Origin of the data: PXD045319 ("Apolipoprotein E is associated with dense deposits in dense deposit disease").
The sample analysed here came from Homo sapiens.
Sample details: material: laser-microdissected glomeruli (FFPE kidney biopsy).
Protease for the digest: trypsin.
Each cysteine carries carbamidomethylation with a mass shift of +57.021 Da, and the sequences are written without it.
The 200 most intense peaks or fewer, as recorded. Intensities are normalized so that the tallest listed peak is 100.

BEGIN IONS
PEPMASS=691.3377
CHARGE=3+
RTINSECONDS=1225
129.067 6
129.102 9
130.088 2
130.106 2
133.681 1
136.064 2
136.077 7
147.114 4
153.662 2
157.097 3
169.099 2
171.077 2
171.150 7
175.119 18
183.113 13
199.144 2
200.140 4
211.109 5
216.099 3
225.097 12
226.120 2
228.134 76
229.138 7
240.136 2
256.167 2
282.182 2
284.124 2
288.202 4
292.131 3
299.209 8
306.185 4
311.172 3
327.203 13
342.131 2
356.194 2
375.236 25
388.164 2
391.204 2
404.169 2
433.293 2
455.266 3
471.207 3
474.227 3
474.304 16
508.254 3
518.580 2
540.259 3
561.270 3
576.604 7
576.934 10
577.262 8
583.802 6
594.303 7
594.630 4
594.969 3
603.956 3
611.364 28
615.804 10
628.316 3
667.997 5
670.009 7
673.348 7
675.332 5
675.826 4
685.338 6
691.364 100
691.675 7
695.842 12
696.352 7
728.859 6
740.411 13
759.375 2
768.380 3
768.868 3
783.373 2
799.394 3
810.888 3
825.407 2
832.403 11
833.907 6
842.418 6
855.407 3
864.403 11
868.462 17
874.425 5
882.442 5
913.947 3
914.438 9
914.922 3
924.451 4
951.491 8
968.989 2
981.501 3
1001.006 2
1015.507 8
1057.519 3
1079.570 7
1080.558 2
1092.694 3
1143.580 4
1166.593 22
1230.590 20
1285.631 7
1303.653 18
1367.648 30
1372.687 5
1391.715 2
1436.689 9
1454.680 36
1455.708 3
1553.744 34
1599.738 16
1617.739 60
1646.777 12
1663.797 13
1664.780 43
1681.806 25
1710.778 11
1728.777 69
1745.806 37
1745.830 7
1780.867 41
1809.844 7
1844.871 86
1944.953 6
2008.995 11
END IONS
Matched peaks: 129.067: b2, 129.102: internal-GV-CO, 130.106: internal-GV-CO iso1, 136.077: Y immonium, 157.097: internal-GV, 171.150: internal-VV-CO, 175.119: y1, 199.144: internal-VV, 200.140: a3, 216.099: internal-SQ, 225.097: internal-SH, 228.134: b3, 229.138: b3 iso1, 256.167: internal-GVV, 288.202: y2, 292.131: internal-QY, 299.209: a4, 306.185: y5^2+, 327.203: b4, 375.236: y3, 388.164: internal-YSH, 455.266: b5, 474.304: y4, 508.254: y8^2+, 583.802: y10-CH4SO^2+, 611.364: y5, 615.804: y10^2+, 670.009: precursor-CH4SO^3+, 675.332: y11-H2O^2+, 685.338: precursor-H2O^3+, 740.411: y6, 842.418: b8, 864.403: y14-H2O^2+, 868.462: y7, 913.947: y15-H2O^2+, 914.438: y15-NH3^2+, 1015.507: y8, 1057.519: b10, 1166.593: y10-CH4SO, 1230.590: y10, 1303.653: y11-CH4SO, 1367.648: y11, 1436.689: y12-H2O, 1454.680: y12, 1553.744: y13-CH4SO, 1599.738: y13-H2O, 1617.739: y13, 1681.806: y14-CH4SO, 1728.777: y14-NH3, 1745.806: y14, 1780.867: y15-CH4SO, 1844.871: y15
Candidate: AGVVQYSHSQM[+15.9949]QEHVSLR (very strong, 99%)
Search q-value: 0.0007
Species: Homo sapiens
Precursor neutral mass: 2070.991 Da
Termini: one end was not made by the enzyme
Residues whose order the peaks leave open: A1-G2, S9-Q10